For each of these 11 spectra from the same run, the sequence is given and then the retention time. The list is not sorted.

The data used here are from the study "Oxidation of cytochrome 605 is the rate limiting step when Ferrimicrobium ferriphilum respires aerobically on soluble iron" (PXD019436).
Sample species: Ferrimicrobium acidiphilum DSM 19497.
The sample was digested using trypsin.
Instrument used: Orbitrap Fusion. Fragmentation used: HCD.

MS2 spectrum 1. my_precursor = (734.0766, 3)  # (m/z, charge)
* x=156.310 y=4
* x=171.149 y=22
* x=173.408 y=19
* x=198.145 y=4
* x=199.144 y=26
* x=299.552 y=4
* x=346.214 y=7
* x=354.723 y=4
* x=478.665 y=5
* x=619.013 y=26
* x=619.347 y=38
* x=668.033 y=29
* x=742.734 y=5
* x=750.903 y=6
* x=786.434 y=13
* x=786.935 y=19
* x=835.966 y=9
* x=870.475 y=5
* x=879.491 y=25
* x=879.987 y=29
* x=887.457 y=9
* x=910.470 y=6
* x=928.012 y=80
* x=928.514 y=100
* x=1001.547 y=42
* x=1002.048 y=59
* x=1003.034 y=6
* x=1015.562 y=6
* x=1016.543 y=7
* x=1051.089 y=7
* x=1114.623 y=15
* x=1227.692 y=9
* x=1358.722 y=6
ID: VVFPSVAAAMIVKDEVANIAR (near certain, 99%)
Fragment assignments: a2 at 171.149 | b2 at 199.144 | b3 at 346.214 | y18+++ at 619.013 | y18+++ isotope at 619.347 | y19+++ at 668.033 | y14++ at 750.903 | y15++ at 786.434 | y15++ isotope at 786.935 | y16++ at 835.966 | y17-H2O++ at 870.475 | y17++ at 879.491 | y17++ isotope at 879.987 | y8 at 887.457 | y18++ at 928.012 | y18++ isotope at 928.514 | y19++ at 1001.547 | y19++ isotope at 1002.048 | y9 at 1015.562 | y20++ at 1051.089 | y10 at 1114.623 | y11 at 1227.692 | y12 at 1358.722
tR = 45.7 min

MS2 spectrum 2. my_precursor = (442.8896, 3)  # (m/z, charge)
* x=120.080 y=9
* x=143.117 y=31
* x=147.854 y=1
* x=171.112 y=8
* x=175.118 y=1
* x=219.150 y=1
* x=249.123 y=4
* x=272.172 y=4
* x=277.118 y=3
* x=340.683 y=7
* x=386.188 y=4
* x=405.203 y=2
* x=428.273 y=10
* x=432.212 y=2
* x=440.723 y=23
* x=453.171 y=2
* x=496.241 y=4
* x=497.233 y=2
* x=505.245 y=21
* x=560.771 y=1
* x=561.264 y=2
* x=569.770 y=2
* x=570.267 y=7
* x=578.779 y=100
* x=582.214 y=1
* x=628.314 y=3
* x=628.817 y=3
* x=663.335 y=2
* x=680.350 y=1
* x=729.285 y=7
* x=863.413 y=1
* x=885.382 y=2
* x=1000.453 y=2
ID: AVFEAEHDRPR (near certain, 99%)
Fragment assignments: imm F at 120.080 | a2 at 143.117 | b2 at 171.112 | y1 at 175.118 | internal FE-CO at 249.123 | y2 at 272.172 | internal FE at 277.118 | y5++ at 340.683 | y9+++ at 386.188 | y6++ at 405.203 | y3 at 428.273 | y7-NH3++ at 432.212 | y7++ at 440.723 | internal AEHD at 453.171 | y8-H2O++ at 496.241 | y8++ at 505.245 | y9-H2O++ at 569.770 | y9-NH3++ at 570.267 | y9++ at 578.779 | y10++ at 628.314 | y10++ isotope at 628.817 | y5-NH3 at 663.335 | y7-NH3 at 863.413
tR = 20.4 min

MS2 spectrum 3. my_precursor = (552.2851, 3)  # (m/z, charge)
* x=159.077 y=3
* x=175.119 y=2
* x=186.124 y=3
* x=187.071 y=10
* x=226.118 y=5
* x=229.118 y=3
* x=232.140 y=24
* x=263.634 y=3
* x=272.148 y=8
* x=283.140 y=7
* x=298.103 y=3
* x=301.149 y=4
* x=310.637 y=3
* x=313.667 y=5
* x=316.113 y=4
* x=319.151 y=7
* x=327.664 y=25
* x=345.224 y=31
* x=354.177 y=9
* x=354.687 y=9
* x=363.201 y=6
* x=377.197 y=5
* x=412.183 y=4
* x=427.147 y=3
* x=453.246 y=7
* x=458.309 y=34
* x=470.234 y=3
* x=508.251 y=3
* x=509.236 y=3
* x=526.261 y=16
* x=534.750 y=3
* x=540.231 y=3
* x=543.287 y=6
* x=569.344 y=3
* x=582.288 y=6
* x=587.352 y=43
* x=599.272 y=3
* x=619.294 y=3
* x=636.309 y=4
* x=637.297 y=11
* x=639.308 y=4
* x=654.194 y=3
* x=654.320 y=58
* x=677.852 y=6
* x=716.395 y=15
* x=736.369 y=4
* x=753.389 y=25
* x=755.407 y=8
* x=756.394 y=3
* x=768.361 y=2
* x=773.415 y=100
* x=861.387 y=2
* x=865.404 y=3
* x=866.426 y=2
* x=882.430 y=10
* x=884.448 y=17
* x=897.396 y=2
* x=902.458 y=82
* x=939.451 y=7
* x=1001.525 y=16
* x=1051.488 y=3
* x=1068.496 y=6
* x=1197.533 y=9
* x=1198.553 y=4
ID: DGKPQQVEGEELLGR (near certain, 99%)
Fragment assignments: internal EG-CO at 159.077 | y1 at 175.119 | internal GK at 186.124 | internal EG at 187.071 | internal PQ at 226.118 | internal VE at 229.118 | y2 at 232.140 | b5++ at 263.634 | b3-H2O at 283.140 | internal EGE-H2O at 298.103 | b3 at 301.149 | internal EGE at 316.113 | b6-NH3++ at 319.151 | b6++ at 327.664 | y3 at 345.224 | internal PQQ at 354.177 | b7++ at 377.197 | internal PQQV at 453.246 | y4 at 458.309 | b9++ at 470.234 | b5-H2O at 508.251 | b5-NH3 at 509.236 | b5 at 526.261 | b10++ at 534.750 | y5-H2O at 569.344 | internal PQQVE at 582.288 | y5 at 587.352 | b11++ at 599.272 | b6-H2O at 636.309 | b6-NH3 at 637.297 | internal PQQVEG at 639.308 | b6 at 654.320 | y12++ at 677.852 | y6 at 716.395 | b7 at 753.389 | y7-H2O at 755.407 | y7-NH3 at 756.394 | y7 at 773.415 | b8-NH3 at 865.404 | b8 at 882.430 | y8-H2O at 884.448 | y8 at 902.458 | b9 at 939.451 | y9 at 1001.525 | b10 at 1068.496 | b11 at 1197.533
tR = 28.0 min

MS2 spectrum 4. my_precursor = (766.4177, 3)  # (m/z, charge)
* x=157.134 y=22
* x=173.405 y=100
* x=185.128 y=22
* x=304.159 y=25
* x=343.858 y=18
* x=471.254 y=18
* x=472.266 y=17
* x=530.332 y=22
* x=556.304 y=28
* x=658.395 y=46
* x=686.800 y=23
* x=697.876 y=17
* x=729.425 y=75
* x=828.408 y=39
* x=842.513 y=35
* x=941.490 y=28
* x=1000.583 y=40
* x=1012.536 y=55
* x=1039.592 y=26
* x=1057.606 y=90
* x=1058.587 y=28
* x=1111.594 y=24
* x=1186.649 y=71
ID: ALAGADSIELAVEGGTLAQLIER (near certain, 99%)
Fragment assignments: a2 at 157.134 | b2 at 185.128 | y2 at 304.159 | y4 at 530.332 | y5 at 658.395 | y6 at 729.425 | b9 at 828.408 | y7 at 842.513 | b10 at 941.490 | y9 at 1000.583 | b11 at 1012.536 | y10-H2O at 1039.592 | y10 at 1057.606 | b12 at 1111.594 | y11 at 1186.649
tR = 47.2 min

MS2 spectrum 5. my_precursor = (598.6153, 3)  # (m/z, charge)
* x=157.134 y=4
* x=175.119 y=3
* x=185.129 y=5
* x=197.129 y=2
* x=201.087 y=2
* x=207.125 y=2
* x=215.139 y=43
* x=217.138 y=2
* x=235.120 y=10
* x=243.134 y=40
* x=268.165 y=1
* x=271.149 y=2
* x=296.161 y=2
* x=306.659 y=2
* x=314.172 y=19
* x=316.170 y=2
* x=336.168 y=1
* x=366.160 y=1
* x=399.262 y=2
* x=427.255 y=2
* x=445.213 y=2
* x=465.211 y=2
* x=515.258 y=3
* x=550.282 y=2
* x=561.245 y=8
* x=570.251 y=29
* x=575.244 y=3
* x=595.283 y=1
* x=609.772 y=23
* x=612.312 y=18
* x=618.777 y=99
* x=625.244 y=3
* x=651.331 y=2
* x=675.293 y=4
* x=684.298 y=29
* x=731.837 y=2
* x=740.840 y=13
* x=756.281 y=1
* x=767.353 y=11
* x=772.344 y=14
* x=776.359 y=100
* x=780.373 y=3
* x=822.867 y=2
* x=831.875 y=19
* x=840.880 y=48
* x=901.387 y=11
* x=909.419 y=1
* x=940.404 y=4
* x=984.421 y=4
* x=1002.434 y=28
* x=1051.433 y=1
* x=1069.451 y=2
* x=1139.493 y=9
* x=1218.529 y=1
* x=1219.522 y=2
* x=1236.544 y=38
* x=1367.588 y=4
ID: IEAIMPHTEC[Carbamidomethyl]PPNER (near certain, 99%)
Fragment assignments: internal AI-CO at 157.134 | y1 at 175.119 | internal AI at 185.129 | internal EA at 201.087 | internal PH-CO at 207.125 | a2 at 215.139 | internal PH at 235.120 | b2 at 243.134 | b3-H2O at 296.161 | y5++ at 306.659 | b3 at 314.172 | internal AIM at 316.170 | internal PHT at 336.168 | internal MPH at 366.160 | a4 at 399.262 | b4 at 427.255 | internal EAIM at 445.213 | internal PHTE at 465.211 | y4 at 515.258 | y9-H2O++ at 561.245 | y9++ at 570.251 | y5-NH3 at 595.283 | y10-H2O++ at 609.772 | y5 at 612.312 | y10++ at 618.777 | internal PHTEC[Carbamidomethyl] at 625.244 | y11-H2O++ at 675.293 | y11++ at 684.298 | y12-H2O++ at 731.837 | y12++ at 740.840 | y13-H2O++ at 767.353 | y6 at 772.344 | y13++ at 776.359 | y14-H2O++ at 831.875 | y14++ at 840.880 | y7 at 901.387 | y8-H2O at 984.421 | y8 at 1002.434 | y9 at 1139.493 | y10-H2O at 1218.529 | y10-NH3 at 1219.522 | y10 at 1236.544 | y11 at 1367.588
tR = 24.4 min

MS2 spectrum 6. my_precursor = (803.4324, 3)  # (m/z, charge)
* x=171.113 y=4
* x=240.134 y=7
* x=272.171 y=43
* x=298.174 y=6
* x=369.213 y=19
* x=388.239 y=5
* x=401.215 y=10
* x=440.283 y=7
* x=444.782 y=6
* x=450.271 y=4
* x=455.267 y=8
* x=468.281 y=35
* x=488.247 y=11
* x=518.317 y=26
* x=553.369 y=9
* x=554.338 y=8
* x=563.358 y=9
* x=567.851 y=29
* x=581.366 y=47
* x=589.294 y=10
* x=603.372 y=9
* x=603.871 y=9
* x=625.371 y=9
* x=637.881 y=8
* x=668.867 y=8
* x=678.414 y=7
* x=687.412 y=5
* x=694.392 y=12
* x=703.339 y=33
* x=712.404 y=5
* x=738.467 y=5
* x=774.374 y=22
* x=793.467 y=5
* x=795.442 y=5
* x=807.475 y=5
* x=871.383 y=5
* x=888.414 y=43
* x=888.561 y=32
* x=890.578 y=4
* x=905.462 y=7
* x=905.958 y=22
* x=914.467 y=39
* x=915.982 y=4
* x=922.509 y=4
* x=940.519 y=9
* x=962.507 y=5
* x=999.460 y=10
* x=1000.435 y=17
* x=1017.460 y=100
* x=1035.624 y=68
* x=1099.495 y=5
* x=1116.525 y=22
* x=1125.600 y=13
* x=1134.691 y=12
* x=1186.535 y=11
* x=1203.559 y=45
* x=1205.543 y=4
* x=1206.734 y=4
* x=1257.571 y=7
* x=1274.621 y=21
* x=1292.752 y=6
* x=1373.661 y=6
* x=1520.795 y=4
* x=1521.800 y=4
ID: SPLAVLPPLFVASVENANTSEPR (very likely, 95%)
Fragment assignments: internal AV at 171.113 | y2 at 272.171 | b3 at 298.174 | b4 at 369.213 | y3 at 401.215 | b5-H2O at 450.271 | internal PPLF at 455.267 | b5 at 468.281 | y4 at 488.247 | a6 at 553.369 | b6-H2O at 563.358 | b6 at 581.366 | y5 at 589.294 | internal PPLFVA at 625.371 | b7 at 678.414 | y6 at 703.339 | y7 at 774.374 | y8-NH3 at 871.383 | y8 at 888.414 | b9 at 888.561 | y17-H2O++ at 905.462 | y17-NH3++ at 905.958 | y17++ at 914.467 | y9-H2O at 999.460 | y9-NH3 at 1000.435 | y9 at 1017.460 | b10 at 1035.624 | y10-NH3 at 1099.495 | y10 at 1116.525 | b11 at 1134.691 | y11-NH3 at 1186.535 | y11 at 1203.559 | y12-NH3 at 1257.571 | b13 at 1292.752 | y13 at 1373.661
tR = 47.0 min

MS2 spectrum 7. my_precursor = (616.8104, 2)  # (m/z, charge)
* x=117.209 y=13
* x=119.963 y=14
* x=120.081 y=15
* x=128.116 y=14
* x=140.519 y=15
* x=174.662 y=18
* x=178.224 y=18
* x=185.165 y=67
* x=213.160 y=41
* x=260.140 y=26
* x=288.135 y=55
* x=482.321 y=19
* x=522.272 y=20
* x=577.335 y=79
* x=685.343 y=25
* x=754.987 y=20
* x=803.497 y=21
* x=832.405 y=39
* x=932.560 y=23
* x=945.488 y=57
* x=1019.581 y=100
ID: TWLFYTM[Oxidation]VR (near certain, 99%)
Fragment assignments: imm F at 120.081 | a2 at 260.140 | b2 at 288.135 | y4 at 522.272 | y5 at 685.343 | y6 at 832.405 | y7 at 945.488
tR = 39.4 min

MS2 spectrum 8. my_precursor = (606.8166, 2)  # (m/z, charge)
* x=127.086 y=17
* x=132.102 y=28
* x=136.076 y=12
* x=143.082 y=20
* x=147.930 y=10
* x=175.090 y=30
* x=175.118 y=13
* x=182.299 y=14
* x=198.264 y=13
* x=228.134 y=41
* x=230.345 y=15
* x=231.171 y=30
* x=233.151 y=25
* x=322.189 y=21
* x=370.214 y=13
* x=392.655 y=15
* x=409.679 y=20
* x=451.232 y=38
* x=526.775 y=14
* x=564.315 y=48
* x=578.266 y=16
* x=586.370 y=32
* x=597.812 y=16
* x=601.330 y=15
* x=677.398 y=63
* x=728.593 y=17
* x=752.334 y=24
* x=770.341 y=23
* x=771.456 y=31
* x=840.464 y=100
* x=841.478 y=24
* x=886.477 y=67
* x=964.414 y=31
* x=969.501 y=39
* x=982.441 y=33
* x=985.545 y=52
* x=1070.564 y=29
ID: AATEYLIEFR (near certain, 99%)
Fragment assignments: imm Y at 136.076 | b2 at 143.082 | y1 at 175.118 | y2 at 322.189 | y3 at 451.232 | y8-H2O++ at 526.775 | y4 at 564.315 | prec-H2O++ at 597.812 | y5 at 677.398 | y6 at 840.464 | y7 at 969.501 | y8 at 1070.564
tR = 34.4 min

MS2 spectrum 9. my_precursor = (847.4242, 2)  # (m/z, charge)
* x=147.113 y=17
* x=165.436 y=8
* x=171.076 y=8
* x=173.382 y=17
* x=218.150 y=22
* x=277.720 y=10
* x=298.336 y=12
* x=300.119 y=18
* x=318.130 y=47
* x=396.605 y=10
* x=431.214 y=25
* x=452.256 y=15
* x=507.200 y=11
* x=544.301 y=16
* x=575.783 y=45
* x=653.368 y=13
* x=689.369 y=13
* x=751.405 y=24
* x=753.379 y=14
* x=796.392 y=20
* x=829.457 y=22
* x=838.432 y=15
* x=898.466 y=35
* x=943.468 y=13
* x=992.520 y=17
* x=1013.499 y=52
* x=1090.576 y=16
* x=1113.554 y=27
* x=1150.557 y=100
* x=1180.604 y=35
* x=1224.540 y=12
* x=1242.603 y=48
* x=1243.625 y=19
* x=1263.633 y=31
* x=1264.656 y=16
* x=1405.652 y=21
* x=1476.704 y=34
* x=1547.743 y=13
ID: STELLHDFGLEYAAK (near certain, 99%)
Fragment assignments: y1 at 147.113 | b2-H2O at 171.076 | y2 at 218.150 | b3-H2O at 300.119 | b3 at 318.130 | b4 at 431.214 | y4 at 452.256 | b5 at 544.301 | y10++ at 575.783 | y7 at 751.405 | y13++ at 753.379 | b7 at 796.392 | prec-H2O++ at 838.432 | y8 at 898.466 | b8 at 943.468 | y9 at 1013.499 | b10 at 1113.554 | y10 at 1150.557 | b11 at 1242.603 | y11 at 1263.633 | b12 at 1405.652 | b13 at 1476.704 | b14 at 1547.743
tR = 34.1 min

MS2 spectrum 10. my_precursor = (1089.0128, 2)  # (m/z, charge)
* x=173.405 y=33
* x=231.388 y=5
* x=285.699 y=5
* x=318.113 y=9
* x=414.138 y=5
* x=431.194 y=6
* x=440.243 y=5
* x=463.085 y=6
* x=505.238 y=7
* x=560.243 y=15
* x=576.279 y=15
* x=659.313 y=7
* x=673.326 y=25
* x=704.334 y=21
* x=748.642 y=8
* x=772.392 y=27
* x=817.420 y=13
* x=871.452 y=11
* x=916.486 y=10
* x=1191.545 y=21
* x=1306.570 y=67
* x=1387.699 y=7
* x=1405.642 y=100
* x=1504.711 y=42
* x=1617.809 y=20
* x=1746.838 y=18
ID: MGEIELVVDC[Carbamidomethyl]DVIQADGGTR (near certain, 99%)
Fragment assignments: b3 at 318.113 | b4 at 431.194 | y5 at 505.238 | b5 at 560.243 | y6 at 576.279 | b6 at 673.326 | y7 at 704.334 | b7 at 772.392 | y8 at 817.420 | y9 at 916.486 | y11 at 1191.545 | y12 at 1306.570 | y13 at 1405.642 | y14 at 1504.711 | y15 at 1617.809 | y16 at 1746.838
tR = 39.4 min

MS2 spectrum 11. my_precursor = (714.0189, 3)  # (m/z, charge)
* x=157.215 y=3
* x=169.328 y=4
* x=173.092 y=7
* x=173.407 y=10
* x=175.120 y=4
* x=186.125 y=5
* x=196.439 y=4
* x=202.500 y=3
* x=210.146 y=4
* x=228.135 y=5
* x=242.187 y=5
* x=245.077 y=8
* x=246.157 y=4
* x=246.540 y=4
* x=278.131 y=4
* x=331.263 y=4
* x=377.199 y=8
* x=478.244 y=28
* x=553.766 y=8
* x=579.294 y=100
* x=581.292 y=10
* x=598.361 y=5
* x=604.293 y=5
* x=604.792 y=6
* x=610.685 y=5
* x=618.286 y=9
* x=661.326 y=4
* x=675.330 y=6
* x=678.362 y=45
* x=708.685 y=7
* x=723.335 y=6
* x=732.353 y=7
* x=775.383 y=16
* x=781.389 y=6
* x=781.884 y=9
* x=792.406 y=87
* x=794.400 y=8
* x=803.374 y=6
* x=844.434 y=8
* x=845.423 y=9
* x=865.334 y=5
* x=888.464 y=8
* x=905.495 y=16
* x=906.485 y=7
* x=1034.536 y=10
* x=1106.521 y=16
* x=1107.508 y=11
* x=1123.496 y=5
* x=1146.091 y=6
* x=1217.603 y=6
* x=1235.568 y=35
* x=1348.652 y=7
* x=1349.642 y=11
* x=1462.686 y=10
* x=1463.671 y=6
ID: LKGLGEMDFDELNVTTMAR (near certain, 99%)
Fragment assignments: y1 at 175.120 | internal KG at 186.125 | internal LN at 228.135 | b2 at 242.187 | internal DE at 245.077 | y2 at 246.157 | y3 at 377.199 | y4 at 478.244 | b10++ at 553.766 | y5 at 579.294 | b6 at 598.361 | b11++ at 618.286 | y6-NH3 at 661.326 | y6 at 678.362 | b13-NH3++ at 723.335 | y7-NH3 at 775.383 | b14++ at 781.389 | b14++ isotope at 781.884 | y7 at 792.406 | b8 at 844.434 | y8-NH3 at 888.464 | y8 at 905.495 | y9 at 1034.536 | b10 at 1106.521 | b11 at 1235.568 | b12 at 1348.652 | b13 at 1462.686
tR = 37.1 min